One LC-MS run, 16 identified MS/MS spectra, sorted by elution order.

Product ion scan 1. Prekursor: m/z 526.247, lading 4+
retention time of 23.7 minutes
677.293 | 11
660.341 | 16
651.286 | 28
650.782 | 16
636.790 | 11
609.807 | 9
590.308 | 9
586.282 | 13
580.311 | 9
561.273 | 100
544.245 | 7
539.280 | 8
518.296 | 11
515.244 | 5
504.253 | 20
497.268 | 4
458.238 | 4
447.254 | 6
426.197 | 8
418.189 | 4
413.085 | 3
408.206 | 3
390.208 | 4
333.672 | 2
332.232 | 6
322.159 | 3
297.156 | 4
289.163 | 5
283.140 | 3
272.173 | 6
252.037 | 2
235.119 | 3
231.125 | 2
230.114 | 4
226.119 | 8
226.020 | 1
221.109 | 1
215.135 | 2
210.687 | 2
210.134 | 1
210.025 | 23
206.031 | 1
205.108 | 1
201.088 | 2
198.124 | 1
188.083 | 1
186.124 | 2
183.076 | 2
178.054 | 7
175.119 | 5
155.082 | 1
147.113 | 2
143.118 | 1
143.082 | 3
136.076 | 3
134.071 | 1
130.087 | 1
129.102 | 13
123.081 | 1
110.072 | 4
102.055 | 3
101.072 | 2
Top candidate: TQKHDGC[Carbamidomethyl]LSSGEAAVGNTGGR - 90%
Theoretical neutral mass: 2100.9607 Da
Explained intensity: 46%
Backbone bonds with an ion: 8 of 20
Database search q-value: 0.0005
Precursor neutral mass: 2100.959 Da
Order not shown by the fragments: T1-Q2, K3-E12
Fragment matches: 101.072 [immonium Q]; 102.055 [immonium E]; 110.072 [immonium H]; 143.082 [int. AA]; 175.119 [y1]; 183.076 [int. EA-H2O]; 201.088 [int. EA]; 230.114 [b2]; 289.163 [y3]; 322.159 [y7-NH3 2+]; 390.208 [y4]; 504.253 [y5]; 544.245 [y6-NH3]; 561.273 [y6]; 650.782 [b12 2+]; 660.341 [y7]; 677.293 [b13-H2O 2+]

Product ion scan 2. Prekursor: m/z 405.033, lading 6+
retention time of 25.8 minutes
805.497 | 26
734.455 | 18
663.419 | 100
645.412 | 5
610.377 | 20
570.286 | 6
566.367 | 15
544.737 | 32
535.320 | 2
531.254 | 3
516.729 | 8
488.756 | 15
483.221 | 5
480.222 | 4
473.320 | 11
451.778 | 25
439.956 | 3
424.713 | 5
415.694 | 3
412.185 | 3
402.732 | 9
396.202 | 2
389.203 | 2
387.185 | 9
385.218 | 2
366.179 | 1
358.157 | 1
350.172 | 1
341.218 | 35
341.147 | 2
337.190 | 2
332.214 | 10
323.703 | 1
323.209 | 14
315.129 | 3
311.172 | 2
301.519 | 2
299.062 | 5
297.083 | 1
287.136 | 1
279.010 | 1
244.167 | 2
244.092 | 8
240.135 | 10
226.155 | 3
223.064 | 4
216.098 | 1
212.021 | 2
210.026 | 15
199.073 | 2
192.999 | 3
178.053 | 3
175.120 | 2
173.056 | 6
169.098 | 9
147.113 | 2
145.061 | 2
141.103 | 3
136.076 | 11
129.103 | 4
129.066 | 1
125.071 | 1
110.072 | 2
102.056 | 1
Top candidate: GGAEKYSHEEVVYGDGHHGLRK - 90%
Theoretical neutral mass: 2424.1571 Da
Explained intensity: 24%
Backbone bonds with an ion: 9 of 21
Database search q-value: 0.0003
Precursor neutral mass: 2424.154 Da
Order not shown by the fragments: G1-E4, K5-H8, G14-D15, G16-H17, G19-R21
Fragment matches: 102.056 [immonium E]; 110.072 [immonium H]; 129.103 [y1-H2O]; 136.076 [immonium Y]; 147.113 [y1]; 287.136 [a4]; 315.129 [b4]; 402.732 [y7 2+]; 415.694 [b8 2+]; 473.320 [y4]; 488.756 [y9 2+]; 544.737 [b10 2+]; 570.286 [y10 2+]; 610.377 [y5]

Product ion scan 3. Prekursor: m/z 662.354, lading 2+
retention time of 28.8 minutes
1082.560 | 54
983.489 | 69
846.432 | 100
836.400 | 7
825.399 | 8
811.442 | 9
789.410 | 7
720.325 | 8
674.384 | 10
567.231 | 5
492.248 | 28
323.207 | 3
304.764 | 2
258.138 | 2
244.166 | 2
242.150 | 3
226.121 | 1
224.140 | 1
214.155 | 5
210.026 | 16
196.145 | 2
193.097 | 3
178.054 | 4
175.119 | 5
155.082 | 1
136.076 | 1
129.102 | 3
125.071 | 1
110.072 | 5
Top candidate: QIVHGDETVVAR - 99%
Theoretical neutral mass: 1322.6943 Da
Explained intensity: 79%
Backbone bonds with an ion: 6 of 11
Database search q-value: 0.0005
Precursor neutral mass: 1322.693 Da
Order not shown by the fragments: Q1-I2, E7-A11
Fragment matches: 110.072 [immonium H]; 175.119 [y1]; 214.155 [a2]; 224.140 [b2-H2O]; 242.150 [b2]; 323.207 [b3-H2O]; 492.248 [y9 2+]; 674.384 [y6]; 789.410 [y7]; 846.432 [y8]; 983.489 [y9]; 1082.560 [y10]

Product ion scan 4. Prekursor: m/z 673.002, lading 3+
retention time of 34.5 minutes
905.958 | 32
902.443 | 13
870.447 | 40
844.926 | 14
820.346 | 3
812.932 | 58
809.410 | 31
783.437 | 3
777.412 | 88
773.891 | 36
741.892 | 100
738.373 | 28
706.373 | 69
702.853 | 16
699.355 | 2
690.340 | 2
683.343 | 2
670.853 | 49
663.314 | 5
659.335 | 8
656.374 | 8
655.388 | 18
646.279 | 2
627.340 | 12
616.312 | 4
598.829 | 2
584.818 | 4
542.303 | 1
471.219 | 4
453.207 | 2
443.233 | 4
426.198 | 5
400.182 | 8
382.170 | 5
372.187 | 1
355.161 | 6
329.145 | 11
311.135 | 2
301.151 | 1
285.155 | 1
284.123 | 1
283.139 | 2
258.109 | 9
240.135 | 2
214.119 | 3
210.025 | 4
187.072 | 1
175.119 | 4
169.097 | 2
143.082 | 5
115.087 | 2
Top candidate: AAADAAAASGGQGM[Oxidation]AQLVRER - 90%
Theoretical neutral mass: 2015.9807 Da
Explained intensity: 87%
Backbone bonds with an ion: 9 of 20
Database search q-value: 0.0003
Precursor neutral mass: 2015.984 Da
Order not shown by the fragments: G10-E20
Fragment matches: 115.087 [a2]; 143.082 [b2]; 175.119 [y1]; 214.119 [b3]; 258.109 [int. AAD]; 285.155 [int. AAAA]; 301.151 [a4]; 311.135 [b4-H2O]; 329.145 [b4]; 372.187 [a5]; 382.170 [b5-H2O]; 400.182 [b5]; 443.233 [y3-NH3]; 453.207 [b6-H2O]; 471.219 [b6]; 542.303 [y4-NH3]; 627.340 [y12-CH4SO 2+]; 655.388 [y5-NH3]; 659.335 [y12 2+]; 670.853 [y13-CH4SO 2+]; 702.853 [y13 2+]; 706.373 [y14-CH4SO 2+]; 738.373 [y14 2+]; 741.892 [y15-CH4SO 2+]; 773.891 [y15 2+]; 777.412 [y16-CH4SO 2+]; 809.410 [y16 2+]; 812.932 [y17-CH4SO 2+]; 844.926 [y17 2+]; 870.447 [y18-CH4SO 2+]; 902.443 [y18 2+]

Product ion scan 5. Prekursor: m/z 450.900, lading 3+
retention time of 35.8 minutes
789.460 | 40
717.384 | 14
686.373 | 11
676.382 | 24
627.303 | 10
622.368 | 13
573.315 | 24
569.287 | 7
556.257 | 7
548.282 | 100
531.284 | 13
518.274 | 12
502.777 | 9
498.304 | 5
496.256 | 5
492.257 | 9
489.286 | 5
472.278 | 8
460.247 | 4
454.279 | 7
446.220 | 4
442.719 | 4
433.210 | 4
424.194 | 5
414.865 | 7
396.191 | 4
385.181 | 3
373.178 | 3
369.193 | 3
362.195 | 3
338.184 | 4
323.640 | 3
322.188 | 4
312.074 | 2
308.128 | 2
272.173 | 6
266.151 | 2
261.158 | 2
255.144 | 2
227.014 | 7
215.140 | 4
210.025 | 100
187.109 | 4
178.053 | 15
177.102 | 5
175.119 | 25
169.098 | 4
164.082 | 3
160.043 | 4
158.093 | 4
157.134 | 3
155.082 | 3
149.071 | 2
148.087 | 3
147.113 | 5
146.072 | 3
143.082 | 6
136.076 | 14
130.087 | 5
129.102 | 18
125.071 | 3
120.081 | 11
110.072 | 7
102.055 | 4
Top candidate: AAGM[Oxidation]SQLKPFER - 99%
Theoretical neutral mass: 1349.6762 Da
Explained intensity: 35%
Backbone bonds with an ion: 6 of 11
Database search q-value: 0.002
Precursor neutral mass: 1349.678 Da
Order not shown by the fragments: G3-M4, S5-Q6, P9-E11
Fragment matches: 102.055 [immonium E]; 120.081 [immonium F]; 125.071 [b2-H2O]; 143.082 [b2]; 158.093 [y1-NH3]; 175.119 [y1]; 502.777 [y8 2+]; 548.282 [y4]; 676.382 [y5]; 789.460 [y6]

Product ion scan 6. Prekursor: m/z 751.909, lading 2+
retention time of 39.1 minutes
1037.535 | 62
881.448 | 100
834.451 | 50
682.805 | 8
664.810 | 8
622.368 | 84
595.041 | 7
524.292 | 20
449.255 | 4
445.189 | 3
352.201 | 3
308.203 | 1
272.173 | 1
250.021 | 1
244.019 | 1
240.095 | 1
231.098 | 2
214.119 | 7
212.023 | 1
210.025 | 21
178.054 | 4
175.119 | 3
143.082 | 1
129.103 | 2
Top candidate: AAALEGRPDVGPPPR - 99%
Theoretical neutral mass: 1501.8001 Da
Explained intensity: 85%
Backbone bonds with an ion: 8 of 14
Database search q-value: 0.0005
Precursor neutral mass: 1501.803 Da
Order not shown by the fragments: L4-E5, G6-R7, P8-D9, V10-G11
Fragment matches: 143.082 [b2]; 175.119 [y1]; 214.119 [b3]; 272.173 [y2]; 352.201 [y3-NH3]; 449.255 [y4-NH3]; 524.292 [y10 2+]; 622.368 [y6]; 834.451 [y8]; 881.448 [b9]; 1037.535 [b11]

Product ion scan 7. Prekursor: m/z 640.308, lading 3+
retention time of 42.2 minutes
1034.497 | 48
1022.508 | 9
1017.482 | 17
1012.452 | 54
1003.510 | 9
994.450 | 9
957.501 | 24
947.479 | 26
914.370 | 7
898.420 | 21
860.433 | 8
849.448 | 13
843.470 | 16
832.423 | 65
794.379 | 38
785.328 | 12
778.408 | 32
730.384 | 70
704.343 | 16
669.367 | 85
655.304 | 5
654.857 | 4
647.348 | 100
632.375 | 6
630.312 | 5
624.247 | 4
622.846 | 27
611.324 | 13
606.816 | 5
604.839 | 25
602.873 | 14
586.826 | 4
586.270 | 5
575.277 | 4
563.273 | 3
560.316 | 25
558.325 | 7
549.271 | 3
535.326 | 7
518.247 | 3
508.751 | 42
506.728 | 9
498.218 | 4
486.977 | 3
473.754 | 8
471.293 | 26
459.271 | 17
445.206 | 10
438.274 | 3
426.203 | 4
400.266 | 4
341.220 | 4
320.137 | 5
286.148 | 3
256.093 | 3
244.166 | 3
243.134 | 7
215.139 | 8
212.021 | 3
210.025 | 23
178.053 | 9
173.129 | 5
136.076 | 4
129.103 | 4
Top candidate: VGQM[Oxidation]DHTINIM[Oxidation]STGVQR - 90%
Theoretical neutral mass: 1917.9037 Da
Explained intensity: 38%
Backbone bonds with an ion: 7 of 16
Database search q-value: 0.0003
Precursor neutral mass: 1917.902 Da
Order not shown by the fragments: V1-T7, G14-R17
Fragment matches: 129.103 [a2]; 286.148 [y2-NH3]; 341.220 [int. INI]; 459.271 [y4]; 498.218 [b9-NH3 2+]; 506.728 [b9 2+]; 560.316 [y5]; 563.273 [b10 2+]; 630.312 [y6-NH3]; 647.348 [y6]; 730.384 [y7-CH4SO]; 785.328 [b7]; 794.379 [y7]; 843.470 [y8-CH4SO]; 898.420 [b8]; 994.450 [b9-H2O]; 1003.510 [y9-H2O]; 1012.452 [b9]

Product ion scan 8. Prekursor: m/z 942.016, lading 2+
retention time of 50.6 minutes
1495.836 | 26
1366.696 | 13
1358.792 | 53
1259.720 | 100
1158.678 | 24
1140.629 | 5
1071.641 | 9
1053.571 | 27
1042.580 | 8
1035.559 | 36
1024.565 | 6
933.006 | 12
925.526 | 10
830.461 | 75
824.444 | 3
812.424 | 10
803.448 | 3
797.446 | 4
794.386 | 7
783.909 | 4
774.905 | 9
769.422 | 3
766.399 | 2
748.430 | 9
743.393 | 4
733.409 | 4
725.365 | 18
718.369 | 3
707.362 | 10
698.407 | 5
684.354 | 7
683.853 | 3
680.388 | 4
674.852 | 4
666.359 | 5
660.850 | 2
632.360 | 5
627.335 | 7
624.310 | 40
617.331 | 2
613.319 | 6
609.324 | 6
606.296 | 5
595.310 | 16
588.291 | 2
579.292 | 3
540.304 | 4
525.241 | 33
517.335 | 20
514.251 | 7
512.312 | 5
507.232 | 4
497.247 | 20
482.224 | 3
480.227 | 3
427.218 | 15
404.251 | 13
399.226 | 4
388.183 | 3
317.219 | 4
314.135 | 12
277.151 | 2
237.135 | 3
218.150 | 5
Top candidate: STAQHVTSKLPTDLSVAK - 99%
Theoretical neutral mass: 1882.0160 Da
Explained intensity: 79%
Backbone bonds with an ion: 12 of 17
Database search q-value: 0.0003
Precursor neutral mass: 1882.017 Da
Order not shown by the fragments: S1-Q4, K9-L10, A17-K18
Fragment matches: 218.150 [y2]; 237.135 [int. HV]; 314.135 [int. PTD]; 317.219 [y3]; 388.183 [b4]; 404.251 [y4]; 427.218 [int. LPTD]; 497.247 [a5]; 507.232 [b5-H2O]; 514.251 [int. PTDLS]; 517.335 [y5]; 525.241 [b5]; 606.296 [b6-H2O]; 613.319 [int. PTDLSV]; 617.331 [b12-H2O 2+]; 624.310 [b6]; 632.360 [y6]; 674.852 [b13-H2O 2+]; 683.853 [b13 2+]; 733.409 [y7]; 748.430 [y14 2+]; 774.905 [b15-H2O 2+]; 783.909 [b15 2+]; 794.386 [b8-H2O]; 803.448 [y15-H2O 2+]; 824.444 [b16-H2O 2+]; 830.461 [y8]; 933.006 [precursor-H2O 2+]; 1035.559 [b10-H2O]; 1053.571 [b10]; 1071.641 [y10]; 1158.678 [y11]; 1259.720 [y12]; 1358.792 [y13]; 1366.696 [b13]; 1495.836 [y14]

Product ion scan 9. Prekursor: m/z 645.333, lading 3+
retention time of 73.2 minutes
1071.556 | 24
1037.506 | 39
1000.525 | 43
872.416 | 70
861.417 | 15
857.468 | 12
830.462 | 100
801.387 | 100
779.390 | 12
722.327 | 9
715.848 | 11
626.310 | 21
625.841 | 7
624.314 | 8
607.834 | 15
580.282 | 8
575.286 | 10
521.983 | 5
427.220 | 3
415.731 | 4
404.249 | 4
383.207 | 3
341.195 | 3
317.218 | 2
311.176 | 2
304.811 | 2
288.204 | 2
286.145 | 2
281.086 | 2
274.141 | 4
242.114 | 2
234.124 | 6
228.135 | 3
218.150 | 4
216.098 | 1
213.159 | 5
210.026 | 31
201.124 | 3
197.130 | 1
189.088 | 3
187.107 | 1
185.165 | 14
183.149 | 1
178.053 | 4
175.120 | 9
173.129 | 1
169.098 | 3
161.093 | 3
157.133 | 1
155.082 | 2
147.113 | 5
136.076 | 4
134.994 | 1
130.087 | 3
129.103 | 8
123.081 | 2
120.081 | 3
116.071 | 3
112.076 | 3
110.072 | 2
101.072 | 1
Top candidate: VLGGIFM[Oxidation]EAKAPESANQR - 90%
Theoretical neutral mass: 1932.9727 Da
Explained intensity: 45%
Backbone bonds with an ion: 7 of 17
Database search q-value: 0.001
Precursor neutral mass: 1932.977 Da
Order not shown by the fragments: V1-L2, G3-E8, P12-E13, S14-Q17
Fragment matches: 101.072 [immonium Q]; 120.081 [immonium F]; 169.098 [int. AP]; 175.120 [y1]; 185.165 [a2]; 213.159 [b2]; 228.135 [int. LGG]; 286.145 [y2-NH3]; 575.286 [y5]; 801.387 [y7]; 861.417 [y16 2+]; 872.416 [y8]; 1000.525 [y9]; 1071.556 [y10]

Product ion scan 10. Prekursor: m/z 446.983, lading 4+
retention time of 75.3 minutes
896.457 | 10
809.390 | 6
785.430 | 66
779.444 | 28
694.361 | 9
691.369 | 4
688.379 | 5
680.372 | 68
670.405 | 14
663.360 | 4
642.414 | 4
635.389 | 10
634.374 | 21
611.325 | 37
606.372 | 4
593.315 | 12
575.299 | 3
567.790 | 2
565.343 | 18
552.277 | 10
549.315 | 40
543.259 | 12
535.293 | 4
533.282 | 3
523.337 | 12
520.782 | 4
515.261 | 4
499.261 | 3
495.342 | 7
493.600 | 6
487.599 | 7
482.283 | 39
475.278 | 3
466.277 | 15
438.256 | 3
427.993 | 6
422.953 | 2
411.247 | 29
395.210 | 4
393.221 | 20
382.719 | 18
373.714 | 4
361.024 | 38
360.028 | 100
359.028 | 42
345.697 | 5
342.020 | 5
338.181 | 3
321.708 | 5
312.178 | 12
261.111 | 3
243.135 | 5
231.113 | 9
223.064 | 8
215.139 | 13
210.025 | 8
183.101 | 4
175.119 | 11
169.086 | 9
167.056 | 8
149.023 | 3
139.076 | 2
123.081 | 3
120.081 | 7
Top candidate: IEPLRGVFDM[Oxidation]EAVHR - 90%
Theoretical neutral mass: 1783.9039 Da
Explained intensity: 21%
Backbone bonds with an ion: 6 of 14
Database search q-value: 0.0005
Precursor neutral mass: 1783.903 Da
Order not shown by the fragments: I1-E2, P3-M10
Fragment matches: 120.081 [immonium F]; 175.119 [y1]; 215.139 [a2]; 243.135 [b2]; 312.178 [y2]; 411.247 [y3]; 482.283 [y4]; 593.315 [y5-H2O]; 611.325 [y5]; 694.361 [y6-CH4SO]; 809.390 [y7-CH4SO]

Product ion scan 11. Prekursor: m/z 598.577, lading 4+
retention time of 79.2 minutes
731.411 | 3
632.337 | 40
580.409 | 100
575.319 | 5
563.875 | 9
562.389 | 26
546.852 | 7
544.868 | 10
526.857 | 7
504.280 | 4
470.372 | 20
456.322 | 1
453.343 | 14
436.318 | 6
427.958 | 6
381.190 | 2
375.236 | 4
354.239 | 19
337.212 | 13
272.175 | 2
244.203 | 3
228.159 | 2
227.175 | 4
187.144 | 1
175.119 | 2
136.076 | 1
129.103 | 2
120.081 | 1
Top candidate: TLKLIYSHNLTSTSTVGAEVTR - 90%
Theoretical neutral mass: 2390.2805 Da
Explained intensity: 20%
Backbone bonds with an ion: 7 of 21
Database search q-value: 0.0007
Precursor neutral mass: 2390.279 Da
Order not shown by the fragments: T1-L4, I5-T15, V20-T21
Fragment matches: 136.076 [immonium Y]; 175.119 [y1]; 187.144 [a2]; 375.236 [y3]; 456.322 [b4]; 504.280 [y4]; 575.319 [y5]; 632.337 [y6]; 731.411 [y7]

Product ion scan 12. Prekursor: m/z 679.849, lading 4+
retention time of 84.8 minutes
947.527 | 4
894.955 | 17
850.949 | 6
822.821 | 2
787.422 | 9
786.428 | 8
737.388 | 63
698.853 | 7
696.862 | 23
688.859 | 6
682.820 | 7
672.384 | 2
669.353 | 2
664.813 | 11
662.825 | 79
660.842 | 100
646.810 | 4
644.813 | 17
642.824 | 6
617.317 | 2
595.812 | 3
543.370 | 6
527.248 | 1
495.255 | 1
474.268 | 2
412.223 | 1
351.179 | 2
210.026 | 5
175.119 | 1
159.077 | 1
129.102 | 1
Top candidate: SAAPTAAATSVSEVPSVAGDSTTDVRLR - 90%
Theoretical neutral mass: 2715.3675 Da
Explained intensity: 26%
Backbone bonds with an ion: 8 of 27
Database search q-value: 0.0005
Precursor neutral mass: 2715.367 Da
Order not shown by the fragments: S1-A2, A3-V11, S12-V14, S16-V17, A18-D20, S21-D24, V25-L27
Fragment matches: 159.077 [b2]; 175.119 [y1]; 412.223 [int. PTAAA]; 474.268 [y8 2+]; 527.248 [int. PSVAGD]; 543.370 [y4]; 595.812 [y11 2+]; 688.859 [y13 2+]; 737.388 [y14 2+]; 894.955 [y17 2+]; 947.527 [y8]

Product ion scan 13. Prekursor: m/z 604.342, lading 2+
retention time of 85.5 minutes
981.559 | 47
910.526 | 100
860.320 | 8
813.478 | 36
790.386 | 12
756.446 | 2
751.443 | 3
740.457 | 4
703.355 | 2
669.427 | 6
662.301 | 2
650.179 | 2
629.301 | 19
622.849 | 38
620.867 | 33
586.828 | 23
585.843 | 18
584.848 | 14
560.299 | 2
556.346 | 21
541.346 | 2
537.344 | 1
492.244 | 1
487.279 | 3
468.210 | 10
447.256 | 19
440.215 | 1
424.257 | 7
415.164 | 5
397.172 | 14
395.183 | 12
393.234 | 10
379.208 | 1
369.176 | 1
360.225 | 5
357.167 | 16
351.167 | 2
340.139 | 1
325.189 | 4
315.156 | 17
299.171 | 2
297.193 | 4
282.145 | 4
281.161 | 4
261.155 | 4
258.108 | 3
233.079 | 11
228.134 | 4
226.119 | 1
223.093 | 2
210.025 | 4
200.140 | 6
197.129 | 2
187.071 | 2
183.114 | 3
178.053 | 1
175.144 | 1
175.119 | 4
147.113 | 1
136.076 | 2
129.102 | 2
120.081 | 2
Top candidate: [Gln->pyro-Glu]-QVADAALPVVNK - 90%
Theoretical neutral mass: 1206.6608 Da
Explained intensity: 13%
Backbone bonds with an ion: 8 of 11
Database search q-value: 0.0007
Precursor neutral mass: 1206.669 Da
Order not shown by the fragments: Q1-A3, P8-V9
Fragment matches: 129.102 [y1-H2O]; 147.113 [y1]; 183.114 [a2]; 261.155 [y2]; 282.145 [b3]; 360.225 [y3]; 369.176 [a4]; 397.172 [b4]; 440.215 [a5]; 468.210 [b5]; 556.346 [y5]; 669.427 [y6]; 740.457 [y7]

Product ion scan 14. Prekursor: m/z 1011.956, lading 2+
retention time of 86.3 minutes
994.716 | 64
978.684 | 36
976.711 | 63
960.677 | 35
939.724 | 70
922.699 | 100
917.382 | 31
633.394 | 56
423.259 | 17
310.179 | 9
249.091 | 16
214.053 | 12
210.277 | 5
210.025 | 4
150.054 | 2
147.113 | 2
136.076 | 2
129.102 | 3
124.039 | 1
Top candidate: TM[Oxidation]YDDYAANAEEPIIYK - 90%
Theoretical neutral mass: 2021.8928 Da
Explained intensity: 20%
Backbone bonds with an ion: 5 of 16
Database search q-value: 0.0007
Precursor neutral mass: 2021.897 Da
Order not shown by the fragments: T1-M2, Y3-E12, P13-I14
Fragment matches: 129.102 [y1-H2O]; 136.076 [immonium Y]; 147.113 [y1]; 249.091 [b2]; 310.179 [y2]; 423.259 [y3]; 633.394 [y5]

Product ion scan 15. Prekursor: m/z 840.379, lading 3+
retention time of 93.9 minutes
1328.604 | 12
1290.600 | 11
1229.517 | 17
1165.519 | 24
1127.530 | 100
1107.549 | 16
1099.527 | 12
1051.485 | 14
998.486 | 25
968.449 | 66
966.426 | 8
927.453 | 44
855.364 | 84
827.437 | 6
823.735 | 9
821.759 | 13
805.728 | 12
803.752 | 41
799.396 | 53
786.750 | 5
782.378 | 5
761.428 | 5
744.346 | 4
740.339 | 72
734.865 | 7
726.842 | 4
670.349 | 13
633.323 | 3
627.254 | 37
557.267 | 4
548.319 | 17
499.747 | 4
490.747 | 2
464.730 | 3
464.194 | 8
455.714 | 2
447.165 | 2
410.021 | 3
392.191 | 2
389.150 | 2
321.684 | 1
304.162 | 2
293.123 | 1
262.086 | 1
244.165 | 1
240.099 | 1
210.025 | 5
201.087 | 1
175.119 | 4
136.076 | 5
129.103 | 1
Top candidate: SPRESLEQAEYNM[Oxidation]LDLYC[Carbamidomethyl]ER - 99%
Theoretical neutral mass: 2518.1104 Da
Explained intensity: 72%
Backbone bonds with an ion: 14 of 19
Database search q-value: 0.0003
Precursor neutral mass: 2518.115 Da
Order not shown by the fragments: S1-S5, N12-M13
Fragment matches: 136.076 [immonium Y]; 175.119 [y1]; 201.087 [int. AE]; 262.086 [int. NM[Oxidation]]; 304.162 [y2]; 447.165 [y3-NH3]; 455.714 [b8-NH3 2+]; 464.194 [y3]; 490.747 [b9-H2O 2+]; 499.747 [b9 2+]; 557.267 [b5]; 627.254 [y4]; 670.349 [b6]; 740.339 [y5]; 799.396 [b7]; 855.364 [y6]; 927.453 [b8]; 968.449 [y7]; 998.486 [b9]; 1051.485 [y8-CH4SO]; 1127.530 [b10]; 1229.517 [y9]; 1290.600 [b11]

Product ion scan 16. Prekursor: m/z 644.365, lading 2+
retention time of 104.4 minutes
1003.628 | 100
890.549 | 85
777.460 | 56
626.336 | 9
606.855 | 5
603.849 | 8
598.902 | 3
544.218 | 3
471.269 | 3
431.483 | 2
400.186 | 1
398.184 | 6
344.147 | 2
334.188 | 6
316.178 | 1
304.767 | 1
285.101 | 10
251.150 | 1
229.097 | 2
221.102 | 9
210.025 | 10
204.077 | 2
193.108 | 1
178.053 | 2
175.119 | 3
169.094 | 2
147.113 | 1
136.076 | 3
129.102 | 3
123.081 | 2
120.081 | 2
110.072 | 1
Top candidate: M[Oxidation]HLITFLQLR - 90%
Theoretical neutral mass: 1286.7169 Da
Explained intensity: 81%
Backbone bonds with an ion: 4 of 9
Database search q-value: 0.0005
Precursor neutral mass: 1286.715 Da
Order not shown by the fragments: M1-H2, T5-L9
Fragment matches: 110.072 [immonium H]; 120.081 [immonium F]; 175.119 [y1]; 221.102 [b2-CH4SO]; 251.150 [int. HL]; 285.101 [b2]; 334.188 [b3-CH4SO]; 398.184 [b3]; 777.460 [y6]; 890.549 [y7]; 1003.628 [y8]

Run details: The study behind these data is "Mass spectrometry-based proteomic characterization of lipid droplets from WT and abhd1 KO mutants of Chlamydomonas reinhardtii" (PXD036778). The biological source of the sample is Chlamydomonas reinhardtii. Enzymatic digestion was performed using trypsin. Acquisition was done on Q Exactive HF.